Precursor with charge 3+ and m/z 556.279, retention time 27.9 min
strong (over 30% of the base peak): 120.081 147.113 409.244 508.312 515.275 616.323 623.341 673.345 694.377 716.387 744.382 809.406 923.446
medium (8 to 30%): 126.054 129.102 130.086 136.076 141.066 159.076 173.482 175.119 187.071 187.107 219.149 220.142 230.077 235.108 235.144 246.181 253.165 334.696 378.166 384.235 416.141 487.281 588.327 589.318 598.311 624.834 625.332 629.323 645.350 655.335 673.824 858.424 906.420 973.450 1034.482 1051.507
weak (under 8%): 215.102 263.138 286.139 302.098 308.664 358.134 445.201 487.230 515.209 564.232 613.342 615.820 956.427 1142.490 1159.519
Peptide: LRNMTGANDADVYVK
Confidence: high
PTMs: none
Monoisotopic mass: 1665.8145 Da
Matched intensity: 82%
Protein: Cysteine synthase (cysK, A0A9E6ZHN1)
Protein's organism: Alicyclobacillus acidoterrestris
Residues whose order the peaks leave open: L1-N3
Interpreted peaks:
673.345  b6
744.382  b7
623.341  y5
694.377  y6
923.446  y8
809.406  y7
716.387  a7
409.244  y3
508.312  y4
616.323  b5
147.113  y1
515.275  b4
384.235  b3
141.066  TG-H2O internal
246.181  y2
159.076  TG internal
136.076  immonium Y
187.071  DA internal
645.350  a6
130.086  y1-NH3
858.424  b8
973.450  b9
487.281  a4
230.077  ND internal
129.102  y1-H2O
906.420  y8-NH3
1034.482  y10-NH3
378.166  DVY internal
1051.507  y10
235.144  VY-CO internal
253.165  b2-NH3
416.141  NDAD internal
598.311  b5-H2O
588.327  a5
655.335  b6-H2O
187.107  DV-CO internal
358.134  GAND internal
286.139  ADV internal
215.102  DV internal
487.230  b9 2+
956.427  b9-NH3
1159.519  b11
263.138  VY internal
1142.490  b11-NH3
302.098  DAD internal
308.664  b5 2+

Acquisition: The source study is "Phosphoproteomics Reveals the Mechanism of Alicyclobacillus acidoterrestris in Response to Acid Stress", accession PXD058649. Organism: Alicyclobacillus acidoterrestris. The sample: material: cells; medium: AAM medium. Protease used: trypsin. Recorded with HCD fragmentation (instrument: Q Exactive HF).